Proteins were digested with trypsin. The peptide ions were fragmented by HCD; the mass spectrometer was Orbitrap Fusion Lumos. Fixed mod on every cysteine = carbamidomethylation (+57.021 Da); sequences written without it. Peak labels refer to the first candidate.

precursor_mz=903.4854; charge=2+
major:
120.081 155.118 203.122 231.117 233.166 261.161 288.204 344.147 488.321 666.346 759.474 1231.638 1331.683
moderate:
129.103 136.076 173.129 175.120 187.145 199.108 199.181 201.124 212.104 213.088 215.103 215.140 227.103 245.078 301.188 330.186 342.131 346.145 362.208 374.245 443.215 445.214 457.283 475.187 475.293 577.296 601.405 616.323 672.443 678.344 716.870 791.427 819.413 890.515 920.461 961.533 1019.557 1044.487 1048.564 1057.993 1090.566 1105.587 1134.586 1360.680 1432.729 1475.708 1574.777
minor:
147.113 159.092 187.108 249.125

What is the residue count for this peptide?
A total of 17 residues.

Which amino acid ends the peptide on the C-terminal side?
R, that is, arginine.

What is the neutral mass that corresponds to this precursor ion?
The calculation (m/z − 1.00728) × 2 returns 1804.956 Da.

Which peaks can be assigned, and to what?
175.120 [y(1)], 288.204 [y(2)], 577.296 [y(5)], 678.344 [y(6)], 791.427 [y(7)], 961.533 [y(9)], 1048.564 [y(10)], 1105.587 [y(11)], 1331.683 [y(13)], 666.346 [y(13)²⁺], 1432.729 [y(14)], 716.870 [y(14)²⁺], 261.161 [b(2)], 374.245 [b(3)], 475.293 [b(4)], 457.283 [b(4)-H2O], 233.166 [a(2)], 120.081 [F immonium]

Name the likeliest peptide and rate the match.
FLLTPEGSGLLTSSDIR (prob. 99%)
Probable co-eluting peptide: VMVDEPDEMSAISILR [z=2] - 231.117 [b(2)], 330.186 [b(3)], 445.214 [b(4)], 488.321 [y(4)], 601.405 [y(5)], 672.443 [y(6)], 759.474 [y(7)], 890.515 [y(8)], 1019.557 [y(9)], 1134.586 [y(10)], 1231.638 [y(11)], 1360.680 [y(12)], 1475.708 [y(13)], 1574.777 [y(14)]